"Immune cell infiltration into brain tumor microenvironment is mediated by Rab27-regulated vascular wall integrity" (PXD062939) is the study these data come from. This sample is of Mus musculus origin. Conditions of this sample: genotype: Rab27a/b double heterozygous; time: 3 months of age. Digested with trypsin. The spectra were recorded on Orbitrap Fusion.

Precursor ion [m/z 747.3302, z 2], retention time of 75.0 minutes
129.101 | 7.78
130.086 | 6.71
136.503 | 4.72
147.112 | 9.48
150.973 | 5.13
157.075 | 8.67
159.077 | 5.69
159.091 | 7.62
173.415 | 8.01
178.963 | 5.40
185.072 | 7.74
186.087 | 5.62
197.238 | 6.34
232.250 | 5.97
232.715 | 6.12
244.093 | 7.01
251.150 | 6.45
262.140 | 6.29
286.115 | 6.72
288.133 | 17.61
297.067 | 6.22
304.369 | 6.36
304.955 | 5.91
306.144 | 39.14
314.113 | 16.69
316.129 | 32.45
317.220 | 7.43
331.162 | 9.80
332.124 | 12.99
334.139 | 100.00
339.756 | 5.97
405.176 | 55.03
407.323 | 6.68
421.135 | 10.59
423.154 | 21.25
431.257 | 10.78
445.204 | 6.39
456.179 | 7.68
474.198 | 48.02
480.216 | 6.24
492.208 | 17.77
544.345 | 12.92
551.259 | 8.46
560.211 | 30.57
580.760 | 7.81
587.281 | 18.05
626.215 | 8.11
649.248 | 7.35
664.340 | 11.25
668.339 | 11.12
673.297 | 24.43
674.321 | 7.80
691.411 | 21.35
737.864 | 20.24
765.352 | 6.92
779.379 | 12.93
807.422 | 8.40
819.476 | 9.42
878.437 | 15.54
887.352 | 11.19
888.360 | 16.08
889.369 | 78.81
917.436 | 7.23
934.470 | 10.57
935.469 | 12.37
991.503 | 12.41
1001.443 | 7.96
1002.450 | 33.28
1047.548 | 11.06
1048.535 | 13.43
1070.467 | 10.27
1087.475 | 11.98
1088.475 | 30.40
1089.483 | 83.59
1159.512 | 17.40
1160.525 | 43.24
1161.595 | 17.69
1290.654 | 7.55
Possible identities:
1. [+27.9949]-GTFASLSELHC[+58.0055]DK (40%)
Neutral mass: 1492.646 Da
Ions assigned: 147.112 (y1+ +K), 262.140 (y2+ +D), 423.154 (y3+ +C[+58.0055]), 560.211 (y4+ +H), 673.297 (y5+ +L), 889.369 (y7+ +SE), 1002.450 (y8+ +L), 1089.483 (y9+ +S), 1160.525 (y10+ +A), 580.760 (y10++), 334.139 (b3+ +[+27.9949]-GTF), 405.176 (b4+ +A), 492.208 (b5+ +S), 129.101 (y1-H2O+), 130.086 (y1-NH3+), 316.129 (b3-H2O+), 474.198 (b5-H2O+), 587.281 (b6-H2O+), 674.321 (b7-H2O+), 159.077 (a2+), 306.144 (a3+), 251.150 (internal LH)